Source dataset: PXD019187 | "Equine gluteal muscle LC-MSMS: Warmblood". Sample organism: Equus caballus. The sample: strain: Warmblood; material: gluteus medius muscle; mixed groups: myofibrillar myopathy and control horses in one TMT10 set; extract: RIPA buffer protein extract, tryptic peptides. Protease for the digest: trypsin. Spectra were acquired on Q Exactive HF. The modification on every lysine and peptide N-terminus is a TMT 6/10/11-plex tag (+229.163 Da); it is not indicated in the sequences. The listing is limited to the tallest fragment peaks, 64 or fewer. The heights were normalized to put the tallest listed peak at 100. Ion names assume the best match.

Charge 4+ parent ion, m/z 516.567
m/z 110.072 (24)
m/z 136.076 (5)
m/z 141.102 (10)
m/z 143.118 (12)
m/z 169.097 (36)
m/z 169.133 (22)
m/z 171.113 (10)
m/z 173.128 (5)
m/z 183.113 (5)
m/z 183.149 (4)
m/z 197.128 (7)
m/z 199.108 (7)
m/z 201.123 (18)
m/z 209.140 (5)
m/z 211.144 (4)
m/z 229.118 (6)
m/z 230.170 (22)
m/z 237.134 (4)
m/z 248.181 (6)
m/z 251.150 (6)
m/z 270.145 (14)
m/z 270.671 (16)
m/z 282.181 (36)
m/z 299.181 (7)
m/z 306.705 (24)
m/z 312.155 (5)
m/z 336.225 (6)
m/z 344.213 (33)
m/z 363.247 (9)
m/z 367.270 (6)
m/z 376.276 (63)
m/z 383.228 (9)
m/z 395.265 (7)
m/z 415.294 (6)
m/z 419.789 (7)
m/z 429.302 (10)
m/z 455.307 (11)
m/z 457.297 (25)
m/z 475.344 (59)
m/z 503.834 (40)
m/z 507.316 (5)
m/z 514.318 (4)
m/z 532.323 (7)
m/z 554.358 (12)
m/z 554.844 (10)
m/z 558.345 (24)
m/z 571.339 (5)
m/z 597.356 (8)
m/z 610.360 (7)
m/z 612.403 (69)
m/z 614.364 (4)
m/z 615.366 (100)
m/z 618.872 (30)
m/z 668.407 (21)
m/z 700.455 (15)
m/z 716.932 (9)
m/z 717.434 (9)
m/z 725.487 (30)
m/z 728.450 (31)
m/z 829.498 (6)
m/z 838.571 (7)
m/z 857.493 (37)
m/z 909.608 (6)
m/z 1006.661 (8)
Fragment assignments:
* 376.276 = y1
* 475.344 = y2
* 612.403 = y3
* 306.705 = y3 2+
* 725.487 = y4
* 363.247 = y4 2+
* 838.571 = y5
* 419.789 = y5 2+
* 909.608 = y6
* 455.307 = y6 2+
* 1006.661 = y7
* 503.834 = y7 2+
* 336.225 = y7 3+
* 554.358 = y8 2+
* 668.407 = y10 2+
* 344.213 = b1
* 457.297 = b2
* 558.345 = b3
* 615.366 = b4
* 728.450 = b5
* 857.493 = b6
* 597.356 = b4-H2O
* 429.302 = a2
* 700.455 = a5
* 829.498 = a6
* 141.102 = int. PA-CO
* 143.118 = int. GL-CO
* 169.097 = int. PA
* 171.113 = int. GL
* 173.128 = int. VT-CO
* 183.113 = int. VT-H2O
* 199.108 = int. TP
* 201.123 = int. VT
* 209.140 = int. HV-CO
* 229.118 = int. EV
* 237.134 = int. HV
* 251.150 = int. LH
* 270.145 = int. TPA
* 282.181 = int. PAL
* 383.228 = int. TPAL
* 395.265 = int. PALL
* 532.323 = int. PALLH
* 110.072 = immonium H
* 230.170 = cleaved tag
Proposed peptide: NLTGLEVTPALLHVK [0.99]
Calculated monoisotopic mass: 2062.2556 Da
Explained intensity: 84%
Protein match: Nebulin (NEB, F6U1P4)
Neutral mass: 2062.239 Da
Residues the ladder does not order: none